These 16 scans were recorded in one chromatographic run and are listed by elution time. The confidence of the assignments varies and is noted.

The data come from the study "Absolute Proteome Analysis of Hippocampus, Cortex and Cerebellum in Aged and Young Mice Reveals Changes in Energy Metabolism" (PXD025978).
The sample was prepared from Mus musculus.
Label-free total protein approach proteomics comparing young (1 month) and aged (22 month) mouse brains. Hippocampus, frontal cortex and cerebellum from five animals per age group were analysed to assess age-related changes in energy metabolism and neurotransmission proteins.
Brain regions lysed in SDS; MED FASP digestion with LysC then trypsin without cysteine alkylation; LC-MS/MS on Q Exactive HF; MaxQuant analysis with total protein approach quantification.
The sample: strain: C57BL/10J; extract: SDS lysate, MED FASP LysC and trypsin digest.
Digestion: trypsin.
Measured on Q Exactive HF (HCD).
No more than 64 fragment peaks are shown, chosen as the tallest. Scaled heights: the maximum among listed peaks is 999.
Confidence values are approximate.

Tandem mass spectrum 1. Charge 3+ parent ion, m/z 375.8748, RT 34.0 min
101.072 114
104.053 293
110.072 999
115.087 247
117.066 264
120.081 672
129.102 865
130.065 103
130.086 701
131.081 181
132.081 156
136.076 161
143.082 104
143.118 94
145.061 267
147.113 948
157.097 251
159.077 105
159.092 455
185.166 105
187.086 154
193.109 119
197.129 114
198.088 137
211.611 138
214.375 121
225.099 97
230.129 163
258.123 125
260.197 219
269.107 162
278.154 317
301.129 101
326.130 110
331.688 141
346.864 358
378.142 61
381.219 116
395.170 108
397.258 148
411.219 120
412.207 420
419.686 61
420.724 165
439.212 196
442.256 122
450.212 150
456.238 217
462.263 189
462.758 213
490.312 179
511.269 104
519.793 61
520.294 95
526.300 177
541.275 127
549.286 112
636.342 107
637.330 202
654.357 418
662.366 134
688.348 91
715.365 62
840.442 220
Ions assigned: 110.07: imm H, 147.11: y1, 129.10: y1-H2O, 130.09: y1-NH3, 346.86: y9^3+, 278.15: y2, 104.05: imm M, 157.10: a2, 462.76: y8-NH3^2+, 462.26: y8-H2O^2+, 490.31: y4, 450.21: int(PQSH), 662.37: int(PQSHVL), 101.07: imm Q, 511.27: y9-NH3^2+, 519.79: y9^2+
Peptide: SPQSHVLVMK
Estimated probability: 65%
Alternatives: none of these (35%)

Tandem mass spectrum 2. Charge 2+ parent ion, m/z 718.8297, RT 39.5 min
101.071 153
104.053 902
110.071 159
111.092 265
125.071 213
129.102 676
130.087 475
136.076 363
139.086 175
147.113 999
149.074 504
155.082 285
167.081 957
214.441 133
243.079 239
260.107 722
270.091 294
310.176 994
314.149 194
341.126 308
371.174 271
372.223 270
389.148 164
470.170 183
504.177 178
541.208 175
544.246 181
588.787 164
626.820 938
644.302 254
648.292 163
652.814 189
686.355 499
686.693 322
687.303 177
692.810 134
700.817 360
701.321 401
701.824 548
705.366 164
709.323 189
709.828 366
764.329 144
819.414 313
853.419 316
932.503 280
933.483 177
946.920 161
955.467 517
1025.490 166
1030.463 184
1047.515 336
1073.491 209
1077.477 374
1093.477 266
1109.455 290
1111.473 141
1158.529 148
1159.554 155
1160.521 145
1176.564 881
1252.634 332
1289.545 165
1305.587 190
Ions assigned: 147.11: y1, 104.05: imm M, 1176.56: y9, 260.11: b2, 129.10: y1-H2O, 130.09: y1-NH3, 709.83: precursor-NH3^2+, 1047.52: y8, 819.41: y6, 932.50: y7, 644.30: y10-NH3^2+, 243.08: b2-NH3, 709.32: precursor-H2O^2+, 652.81: y10^2+, 504.18: b4, 1289.55: b10, 588.79: y9^2+, 705.37: y5, 389.15: b3, 1159.55: y9-NH3, 101.07: imm Q, 1160.52: b9
Peptide: MQEDLNSRWEK via the M+1 peak
Estimated probability: 90%
Residues the ladder does not order: S7-W9

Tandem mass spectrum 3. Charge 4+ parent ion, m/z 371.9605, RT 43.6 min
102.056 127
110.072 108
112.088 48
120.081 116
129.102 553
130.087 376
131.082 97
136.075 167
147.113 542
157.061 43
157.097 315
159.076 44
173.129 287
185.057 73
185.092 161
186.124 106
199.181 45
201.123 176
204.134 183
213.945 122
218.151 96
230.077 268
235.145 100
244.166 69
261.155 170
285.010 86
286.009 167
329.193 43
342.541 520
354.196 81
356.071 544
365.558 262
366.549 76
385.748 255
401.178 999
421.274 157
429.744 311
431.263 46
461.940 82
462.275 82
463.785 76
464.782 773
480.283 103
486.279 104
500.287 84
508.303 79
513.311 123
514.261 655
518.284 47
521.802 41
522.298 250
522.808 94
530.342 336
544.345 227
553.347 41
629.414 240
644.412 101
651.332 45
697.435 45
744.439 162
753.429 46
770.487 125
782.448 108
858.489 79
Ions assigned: 401.18: b3, 514.26: b4, 129.10: y1-H2O, 147.11: y1, 130.09: y1-NH3, 530.34: y5, 429.74: y8^2+, 629.41: y6, 204.13: y2, 744.44: y7, 102.06: imm E, 513.31: y5-NH3, 186.12: y2-H2O, 486.28: y9^2+, 858.49: y8, 112.09: imm R-NH3
Peptide: REDLLNN(deam)VARVGK
Estimated probability: 90%
Alternatives: REDLLN(deam)NVARVGK (10%)
Residues the ladder does not order: R1-D3, A9-V11

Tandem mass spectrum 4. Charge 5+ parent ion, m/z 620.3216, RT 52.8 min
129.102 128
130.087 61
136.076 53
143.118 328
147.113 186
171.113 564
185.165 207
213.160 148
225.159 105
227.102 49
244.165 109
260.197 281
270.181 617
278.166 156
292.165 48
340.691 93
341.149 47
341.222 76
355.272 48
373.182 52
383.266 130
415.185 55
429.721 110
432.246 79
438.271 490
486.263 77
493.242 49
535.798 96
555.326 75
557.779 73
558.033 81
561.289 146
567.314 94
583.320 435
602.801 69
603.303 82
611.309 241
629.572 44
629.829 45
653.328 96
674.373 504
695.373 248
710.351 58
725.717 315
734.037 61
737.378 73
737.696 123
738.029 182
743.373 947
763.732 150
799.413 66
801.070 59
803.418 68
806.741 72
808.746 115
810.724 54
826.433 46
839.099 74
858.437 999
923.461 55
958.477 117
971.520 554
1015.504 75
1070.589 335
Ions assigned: 743.37: b19^3+, 674.37: y6, 583.32: b5, 725.72: y19^3+, 260.20: y2, 611.31: int(PVIEGD), 147.11: y1, 763.73: y20^3+, 561.29: y5, 129.10: y1-H2O, 808.75: b21^3+, 340.69: b6^2+, 432.25: y4, 555.33: a5, 839.10: y22^3+, 806.74: y21^3+, 130.09: y1-NH3, 923.46: b8, 415.19: int(IEGD), 136.08: imm Y, 373.18: b3, 292.17: b5^2+, 341.15: int(PEN)
Peptide: TDRPLPENPYHSRARPEPNPVIEGDLK
Estimated probability: 90%
Residues the ladder does not order: T1-R3, P4-L5, P9-N19, P20-V21, G24-D25

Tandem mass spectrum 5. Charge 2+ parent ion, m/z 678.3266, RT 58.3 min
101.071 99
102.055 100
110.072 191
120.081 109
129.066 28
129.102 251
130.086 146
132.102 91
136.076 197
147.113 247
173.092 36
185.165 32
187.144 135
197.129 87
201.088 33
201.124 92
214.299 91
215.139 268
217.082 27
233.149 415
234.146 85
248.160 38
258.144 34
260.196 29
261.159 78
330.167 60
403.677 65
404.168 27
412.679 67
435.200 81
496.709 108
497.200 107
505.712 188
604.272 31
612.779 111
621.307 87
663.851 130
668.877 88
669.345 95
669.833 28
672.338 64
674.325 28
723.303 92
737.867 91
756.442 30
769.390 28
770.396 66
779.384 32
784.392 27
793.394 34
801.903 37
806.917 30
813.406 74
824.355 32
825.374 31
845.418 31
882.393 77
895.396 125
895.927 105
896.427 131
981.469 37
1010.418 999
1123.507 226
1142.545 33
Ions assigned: 1010.42: b9, 233.15: y2, 215.14: y2-H2O, 1123.51: b10, 136.08: imm Y, 505.71: b9^2+, 895.40: b8, 612.78: b11^2+, 496.71: b9-H2O^2+, 497.20: b9-NH3^2+, 723.30: b6, 132.10: y1, 435.20: b3, 412.68: b7^2+, 403.68: b7-H2O^2+, 330.17: int(DIT), 173.09: int(TA), 824.36: b7, 604.27: b11-NH3^2+, 404.17: b7-NH3^2+
Peptide: YRN(deam)SSNTADITI
Estimated probability: 90%
Alternatives: YRNSSN(deam)TADITI (5%)
Residues the ladder does not order: Y1-N3, S4-N6

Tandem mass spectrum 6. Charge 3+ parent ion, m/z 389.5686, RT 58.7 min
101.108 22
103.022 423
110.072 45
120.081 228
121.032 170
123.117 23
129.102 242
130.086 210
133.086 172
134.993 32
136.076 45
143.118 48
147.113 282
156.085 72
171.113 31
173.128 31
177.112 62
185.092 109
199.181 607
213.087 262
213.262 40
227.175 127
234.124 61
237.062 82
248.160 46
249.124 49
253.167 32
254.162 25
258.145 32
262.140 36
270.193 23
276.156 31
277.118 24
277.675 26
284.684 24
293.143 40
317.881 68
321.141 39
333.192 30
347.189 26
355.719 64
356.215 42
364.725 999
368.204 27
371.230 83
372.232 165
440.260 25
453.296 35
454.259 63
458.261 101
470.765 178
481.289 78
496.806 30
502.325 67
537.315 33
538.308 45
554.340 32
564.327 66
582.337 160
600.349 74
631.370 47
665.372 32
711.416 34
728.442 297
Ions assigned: 364.73: y6^2+, 199.18: a2, 728.44: y6, 147.11: y1, 213.09: int(PD), 129.10: y1-H2O, 130.09: y1-NH3, 470.77: y8^2+, 582.34: int(PRNLT), 227.18: b2, 185.09: int(PD-CO), 458.26: y4-NH3, 481.29: int(PRNL), 355.72: y6-H2O^2+, 248.16: y2, 356.22: y6-NH3^2+, 711.42: y6-NH3, 368.20: int(PRN), 254.16: int(PR), 101.11: imm K
Peptide: LIPDPRNLTK
Estimated probability: 30%
Alternatives: SLPRT(-h2o)QEILK (25%); S(-h2o)LPRTQEILK (15%); none of these (30%)

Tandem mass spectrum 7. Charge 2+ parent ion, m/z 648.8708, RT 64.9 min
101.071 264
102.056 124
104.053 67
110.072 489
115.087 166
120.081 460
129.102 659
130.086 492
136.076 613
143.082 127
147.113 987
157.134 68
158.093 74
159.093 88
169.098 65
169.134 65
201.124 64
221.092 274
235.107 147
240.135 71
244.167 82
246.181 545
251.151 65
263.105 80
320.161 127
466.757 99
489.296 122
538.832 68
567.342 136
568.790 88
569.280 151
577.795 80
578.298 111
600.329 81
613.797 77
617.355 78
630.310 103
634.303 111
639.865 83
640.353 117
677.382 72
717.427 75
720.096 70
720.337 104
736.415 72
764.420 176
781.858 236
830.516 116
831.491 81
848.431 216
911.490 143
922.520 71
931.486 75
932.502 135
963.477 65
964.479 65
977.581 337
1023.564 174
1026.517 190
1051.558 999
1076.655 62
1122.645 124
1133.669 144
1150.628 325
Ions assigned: 1051.56: b9, 147.11: y1, 129.10: y1-H2O, 136.08: imm Y, 246.18: y2, 130.09: y1-NH3, 120.08: imm F, 977.58: y8, 1150.63: b10, 221.09: b2, 1023.56: a9, 1133.67: y10, 567.34: y10^2+, 320.16: b3, 102.06: imm E, 489.30: y8^2+, 640.35: precursor-NH3^2+, 830.52: y7, 639.87: precursor-H2O^2+, 717.43: y6, 736.42: b6, 922.52: b8, 538.83: y9^2+, 1076.66: y9
Peptide: YGVFLRVSEVK
Estimated probability: 99%
Residues the ladder does not order: V7-S8

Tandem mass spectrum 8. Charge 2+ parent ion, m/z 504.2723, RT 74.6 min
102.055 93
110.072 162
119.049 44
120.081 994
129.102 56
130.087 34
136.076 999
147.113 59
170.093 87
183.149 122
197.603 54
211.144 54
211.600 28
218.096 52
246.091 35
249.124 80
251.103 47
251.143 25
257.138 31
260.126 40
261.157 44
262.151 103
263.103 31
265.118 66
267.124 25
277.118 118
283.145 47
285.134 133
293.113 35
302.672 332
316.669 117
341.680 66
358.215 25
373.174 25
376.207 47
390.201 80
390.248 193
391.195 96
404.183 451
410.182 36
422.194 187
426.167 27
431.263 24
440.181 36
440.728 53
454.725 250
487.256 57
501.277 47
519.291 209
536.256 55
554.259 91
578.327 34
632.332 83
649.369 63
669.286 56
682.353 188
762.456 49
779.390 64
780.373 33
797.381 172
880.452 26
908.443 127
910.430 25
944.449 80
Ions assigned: 120.08: imm F, 316.67: y6-NH3^2+, 632.33: y6-NH3, 649.37: y6, 147.11: y1, 129.10: y1-H2O, 218.10: a2, 762.46: y7, 261.16: y2, 246.09: b2, 130.09: y1-NH3, 578.33: y5, 431.26: y4
Peptide: NMLAFGLNK
Estimated probability: 90%
Residues the ladder does not order: N1-M2, G6-L7

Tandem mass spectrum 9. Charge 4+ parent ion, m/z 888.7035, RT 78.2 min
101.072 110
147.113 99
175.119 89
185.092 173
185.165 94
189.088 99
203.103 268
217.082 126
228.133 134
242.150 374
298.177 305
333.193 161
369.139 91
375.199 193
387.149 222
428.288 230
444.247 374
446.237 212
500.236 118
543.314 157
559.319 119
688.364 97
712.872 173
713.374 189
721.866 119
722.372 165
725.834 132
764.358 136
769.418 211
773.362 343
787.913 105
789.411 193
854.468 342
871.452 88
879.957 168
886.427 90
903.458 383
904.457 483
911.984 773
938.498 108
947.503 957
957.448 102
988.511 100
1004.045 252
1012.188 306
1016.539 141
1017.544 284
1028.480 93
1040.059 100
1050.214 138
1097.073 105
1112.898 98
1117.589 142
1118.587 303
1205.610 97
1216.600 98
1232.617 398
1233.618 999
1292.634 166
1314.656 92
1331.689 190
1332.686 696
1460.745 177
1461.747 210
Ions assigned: 947.50: y19^2+, 911.98: y18^2+, 242.15: int(IAG), 773.36: b15^2+, 854.47: y17^2+, 1012.19: y30^3+, 1004.05: y20^2+, 387.15: b4-H2O, 769.42: y15^2+, 713.37: y14^2+ M+1, 1460.75: b30^2+, 712.87: y14^2+, 333.19: y2, 764.36: b15-H2O^2+, 217.08: b2, 500.24: b5-H2O, 101.07: imm Q, 938.50: y19-H2O^2+, 189.09: a2, 147.11: y1, 1216.60: b25-H2O^2+
Peptide: DTSTIGQERVDSANALAN(deam)GLIAGGHAARATVAEWK
Estimated probability: 90%
Residues the ladder does not order: D1-T2, S3-I5, G6-A15, G19-L20, A22-T30, V31-E33

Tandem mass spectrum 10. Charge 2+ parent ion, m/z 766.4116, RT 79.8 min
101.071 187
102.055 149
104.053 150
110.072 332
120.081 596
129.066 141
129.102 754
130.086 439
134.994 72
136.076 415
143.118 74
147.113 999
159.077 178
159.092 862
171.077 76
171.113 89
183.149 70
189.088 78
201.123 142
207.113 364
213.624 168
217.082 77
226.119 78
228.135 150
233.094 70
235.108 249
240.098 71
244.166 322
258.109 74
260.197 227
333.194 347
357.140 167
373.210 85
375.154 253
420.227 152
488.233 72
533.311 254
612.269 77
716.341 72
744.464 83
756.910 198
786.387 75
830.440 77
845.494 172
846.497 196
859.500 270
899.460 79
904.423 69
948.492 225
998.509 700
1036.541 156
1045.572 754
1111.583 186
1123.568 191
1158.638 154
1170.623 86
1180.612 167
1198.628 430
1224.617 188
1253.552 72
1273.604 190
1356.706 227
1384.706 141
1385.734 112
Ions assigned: 147.11: y1, 159.09: imm W, 129.10: a2, 998.51: b9, 130.09: y1-NH3, 1198.63: b11, 333.19: y2, 533.31: y4, 1356.71: y11-H2O, 756.91: precursor-H2O^2+, 101.07: int(GA-CO), 1111.58: b10, 1180.61: b11-H2O, 420.23: y3, 228.14: b3, 102.06: imm E, 201.12: int(LS), 1384.71: b12, 129.07: int(GA), 1170.62: a11
Peptide: VGALWREADLSWK via the M+1 peak
Estimated probability: 80%
Alternatives: none of these (20%)

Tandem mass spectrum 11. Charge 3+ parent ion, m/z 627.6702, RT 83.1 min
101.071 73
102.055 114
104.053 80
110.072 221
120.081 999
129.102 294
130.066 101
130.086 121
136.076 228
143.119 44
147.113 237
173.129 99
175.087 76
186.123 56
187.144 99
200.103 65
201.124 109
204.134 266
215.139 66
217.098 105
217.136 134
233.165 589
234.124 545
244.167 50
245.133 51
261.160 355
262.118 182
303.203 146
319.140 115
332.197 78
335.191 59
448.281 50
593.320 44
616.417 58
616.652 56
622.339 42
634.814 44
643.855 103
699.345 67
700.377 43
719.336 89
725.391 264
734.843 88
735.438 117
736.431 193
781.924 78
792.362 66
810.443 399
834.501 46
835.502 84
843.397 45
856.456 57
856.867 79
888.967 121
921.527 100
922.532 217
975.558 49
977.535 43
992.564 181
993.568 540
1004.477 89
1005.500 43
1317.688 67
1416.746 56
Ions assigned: 120.08: imm F, 234.12: a2, 810.44: y15^2+, 129.10: y1-H2O, 204.13: y2, 725.39: y13^2+, 147.11: y1, 136.08: imm Y, 262.12: b2, 303.20: y3, 130.09: y1-NH3, 319.14: b3, 102.06: imm E, 643.86: y12^2+, 781.92: y14^2+, 186.12: y2-H2O
Peptide: NFGLYNERVGN(deam)LTVVGK
Estimated probability: 55%
Alternatives: NFGLYN(deam)ERVGNLTVVGK (30%); none of these (15%)

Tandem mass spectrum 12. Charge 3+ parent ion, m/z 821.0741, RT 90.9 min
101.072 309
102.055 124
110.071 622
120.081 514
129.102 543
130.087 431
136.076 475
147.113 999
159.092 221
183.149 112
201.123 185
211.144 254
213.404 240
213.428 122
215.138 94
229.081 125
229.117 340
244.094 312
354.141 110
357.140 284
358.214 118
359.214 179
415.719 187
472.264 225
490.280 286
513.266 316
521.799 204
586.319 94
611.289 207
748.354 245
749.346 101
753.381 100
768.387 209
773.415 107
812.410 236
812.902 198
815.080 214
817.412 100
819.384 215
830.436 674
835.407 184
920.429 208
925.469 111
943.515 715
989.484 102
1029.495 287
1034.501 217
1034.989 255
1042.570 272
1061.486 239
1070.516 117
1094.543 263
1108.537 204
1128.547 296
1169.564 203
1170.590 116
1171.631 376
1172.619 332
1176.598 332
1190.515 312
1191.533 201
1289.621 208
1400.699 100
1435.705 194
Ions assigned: 147.11: y1, 943.52: b8, 830.44: b7, 110.07: imm H, 129.10: y1-H2O, 120.08: imm F, 136.08: imm Y, 130.09: y1-NH3, 1171.63: b10, 229.12: int(VE), 244.09: int(EN), 1190.52: y10, 101.07: imm Q, 490.28: b4, 1042.57: b9, 748.35: y6, 1061.49: y9, 812.41: b7-H2O, 472.26: b8^2+, 159.09: imm W, 1034.50: b18^2+, 819.38: y7, 815.08: precursor-NH3^3+, 611.29: y5, 521.80: b9^2+, 812.90: b14-NH3^2+, 415.72: b7^2+, 201.12: int(VE-CO), 835.41: y15-H2O^2+, 102.06: imm E, 925.47: b16^2+, 773.42: b6, 586.32: b10^2+
Peptide: GRLYPWGIVEVENQAHCDFVK via the M+1 peak
Estimated probability: 85%
Alternatives: none of these (15%)
Residues the ladder does not order: G1-Y4, P5-W6, N13-Q14, C17-D18, F19-V20

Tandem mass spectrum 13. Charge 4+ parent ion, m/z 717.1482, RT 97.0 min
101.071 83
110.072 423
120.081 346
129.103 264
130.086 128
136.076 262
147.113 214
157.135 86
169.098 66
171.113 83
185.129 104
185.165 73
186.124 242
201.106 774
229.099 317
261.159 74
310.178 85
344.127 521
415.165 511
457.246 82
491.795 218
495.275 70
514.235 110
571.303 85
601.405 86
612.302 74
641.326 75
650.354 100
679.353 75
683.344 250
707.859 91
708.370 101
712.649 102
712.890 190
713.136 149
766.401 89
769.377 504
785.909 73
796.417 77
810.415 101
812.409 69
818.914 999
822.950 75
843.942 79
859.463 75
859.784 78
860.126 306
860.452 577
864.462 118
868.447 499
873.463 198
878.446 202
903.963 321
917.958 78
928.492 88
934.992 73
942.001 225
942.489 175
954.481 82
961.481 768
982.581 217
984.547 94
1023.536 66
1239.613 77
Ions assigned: 110.07: imm H, 120.08: imm F, 860.13: b23^3+ M+1, 186.12: y3-H2O^2+, 942.00: b17^2+, 491.80: y8^2+, 982.58: y8, 873.46: b16^2+, 864.46: b16-H2O^2+, 712.65: precursor-NH3^4+, 766.40: b14^2+, 601.41: y5, 859.78: b23^3+, 822.95: b15^2+
Peptide: ETTREMIARSAATLITHPFHVITLR via the M+1 peak
Estimated probability: 50%
Alternatives: none of these (50%)

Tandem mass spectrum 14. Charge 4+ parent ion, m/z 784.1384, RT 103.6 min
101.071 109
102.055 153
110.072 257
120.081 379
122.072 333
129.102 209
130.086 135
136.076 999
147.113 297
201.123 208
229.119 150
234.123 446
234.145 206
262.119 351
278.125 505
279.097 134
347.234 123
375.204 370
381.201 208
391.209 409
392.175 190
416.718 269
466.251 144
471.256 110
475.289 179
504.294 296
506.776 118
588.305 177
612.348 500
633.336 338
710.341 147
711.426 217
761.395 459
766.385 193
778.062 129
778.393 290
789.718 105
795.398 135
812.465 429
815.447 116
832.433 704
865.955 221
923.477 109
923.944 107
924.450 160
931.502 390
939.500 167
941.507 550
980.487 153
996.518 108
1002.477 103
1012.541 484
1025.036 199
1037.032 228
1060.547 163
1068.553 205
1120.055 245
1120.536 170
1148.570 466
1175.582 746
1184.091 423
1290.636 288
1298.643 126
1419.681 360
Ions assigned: 136.08: imm Y, 1175.58: y21-NH3^2+, 1148.57: y20^2+, 234.12: a2, 1184.09: y21^2+, 120.08: imm F, 375.20: b3, 262.12: b2, 147.11: y1, 1120.06: y19^2+, 865.96: y14^2+, 129.10: y1-H2O, 1068.55: y18^2+, 1025.04: y17^2+, 766.39: b6, 939.50: y15^2+, 102.06: imm E, 130.09: y1-NH3, 815.45: y13^2+, 101.07: imm Q, 996.52: y16^2+, 789.72: y21^3+
Peptide: NFLYDIAGCSGNFTVQNRELECIREIK via the M+1 peak
Estimated probability: 90%
Residues the ladder does not order: N1-F2, Y4-I6, V15-I26

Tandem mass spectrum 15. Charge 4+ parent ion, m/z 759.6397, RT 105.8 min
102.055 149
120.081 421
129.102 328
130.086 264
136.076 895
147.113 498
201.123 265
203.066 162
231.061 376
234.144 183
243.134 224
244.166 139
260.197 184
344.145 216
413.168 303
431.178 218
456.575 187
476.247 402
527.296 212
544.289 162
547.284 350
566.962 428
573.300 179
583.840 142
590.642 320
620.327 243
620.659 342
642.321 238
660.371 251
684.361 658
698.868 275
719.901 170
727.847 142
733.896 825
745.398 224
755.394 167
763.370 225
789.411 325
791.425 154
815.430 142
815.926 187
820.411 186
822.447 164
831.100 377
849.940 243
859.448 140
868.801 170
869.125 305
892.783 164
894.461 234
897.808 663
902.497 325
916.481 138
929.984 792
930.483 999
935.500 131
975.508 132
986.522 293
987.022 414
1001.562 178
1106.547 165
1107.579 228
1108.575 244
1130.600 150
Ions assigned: 897.81: y23^3+, 147.11: y1, 120.08: imm F, 831.10: y21^3+, 231.06: b2, 129.10: y1-H2O, 413.17: b4-H2O, 698.87: b12^2+, 130.09: y1-NH3, 642.32: b11^2+, 763.37: y13^2+, 431.18: b4, 344.15: b3, 260.20: y2, 868.80: y22^3+, 1106.55: y9, 203.07: a2, 102.06: imm E, 727.85: y12^2+, 975.51: y8, 935.50: y24^3+
Peptide: DDISIFVRHAELIANSFMDQCRNVLK via the M+1 peak
Estimated probability: 90%
Residues the ladder does not order: F6-E11, N15-F17, D19-V24

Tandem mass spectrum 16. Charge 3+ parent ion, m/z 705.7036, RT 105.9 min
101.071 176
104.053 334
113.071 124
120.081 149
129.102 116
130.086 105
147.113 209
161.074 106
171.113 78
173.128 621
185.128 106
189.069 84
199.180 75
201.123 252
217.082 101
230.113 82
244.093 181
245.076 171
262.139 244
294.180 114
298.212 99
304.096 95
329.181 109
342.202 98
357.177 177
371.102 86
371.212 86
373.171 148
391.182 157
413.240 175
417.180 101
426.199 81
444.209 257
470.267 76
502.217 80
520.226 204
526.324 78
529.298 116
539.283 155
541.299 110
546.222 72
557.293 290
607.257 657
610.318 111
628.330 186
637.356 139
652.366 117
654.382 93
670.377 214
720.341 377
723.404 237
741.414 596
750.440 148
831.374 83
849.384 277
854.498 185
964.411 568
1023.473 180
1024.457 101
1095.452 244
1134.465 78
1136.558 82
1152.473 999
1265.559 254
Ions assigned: 201.12: a2, 147.11: y1, 1023.47: b9-H2O, 101.07: imm Q, 120.08: imm F, 750.44: y6, 637.36: y5, 129.10: y1-H2O, 529.30: y9-NH3^2+, 294.18: y2, 130.09: y1-NH3, 1024.46: b9-NH3, 1136.56: b10-H2O
Peptide: EVFTRFCTGLT(-h2o)QIETLFK
Estimated probability: 15%
Alternatives: EVFT(-h2o)RFCTGLTQIETLFK (10%); EVFTRFCT(-h2o)GLTQIETLFK (10%); E(-h2o)VFTRFCTGLTQIETLFK (5%); none of these (60%)